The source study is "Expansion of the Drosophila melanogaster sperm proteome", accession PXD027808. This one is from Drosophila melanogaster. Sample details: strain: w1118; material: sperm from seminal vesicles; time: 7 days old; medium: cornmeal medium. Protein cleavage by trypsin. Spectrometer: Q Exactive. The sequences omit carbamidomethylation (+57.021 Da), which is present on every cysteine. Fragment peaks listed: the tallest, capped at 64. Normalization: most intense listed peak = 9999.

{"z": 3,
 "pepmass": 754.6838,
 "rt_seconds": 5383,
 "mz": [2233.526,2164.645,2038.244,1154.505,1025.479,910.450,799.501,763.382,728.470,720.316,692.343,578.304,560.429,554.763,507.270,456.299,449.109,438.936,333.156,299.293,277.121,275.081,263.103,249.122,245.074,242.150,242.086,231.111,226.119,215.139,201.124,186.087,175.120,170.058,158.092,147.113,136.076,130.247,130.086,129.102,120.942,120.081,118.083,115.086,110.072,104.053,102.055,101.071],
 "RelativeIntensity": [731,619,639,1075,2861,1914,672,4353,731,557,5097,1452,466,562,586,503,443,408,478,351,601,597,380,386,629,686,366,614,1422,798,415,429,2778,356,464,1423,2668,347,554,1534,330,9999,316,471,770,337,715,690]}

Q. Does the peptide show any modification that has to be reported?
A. Negative.

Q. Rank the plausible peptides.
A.
1. FGQNCLIQFEDFANANAFR (prob. 99%)

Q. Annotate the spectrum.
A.
ion	m/z
F immonium	120.081
y6	692.343
y7	763.382
y9	1025.479
y1	175.120
y8	910.450
y5	578.304
y10	1154.505
E immonium	102.055
Q immonium	101.071
int(IQ)	242.150
int(FE)	277.121
int(NC)	275.081
y4	507.270
b6	720.316
b3	333.156
y1-NH3	158.092
int(GQ)	186.087
int(FE-CO)	249.122
int(DF)	263.103

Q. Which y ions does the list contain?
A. y1, y4, y5, y6, y7, y8, y9 and y10.

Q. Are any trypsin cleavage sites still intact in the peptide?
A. Missed cleavages: none.

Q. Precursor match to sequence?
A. The error is -1.2 ppm, given a calculated m/z of 754.6847.

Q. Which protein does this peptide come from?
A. Malic enzyme (Men, Q9NIW2), residues 439 to 457; number of other genes with the same peptide: 8.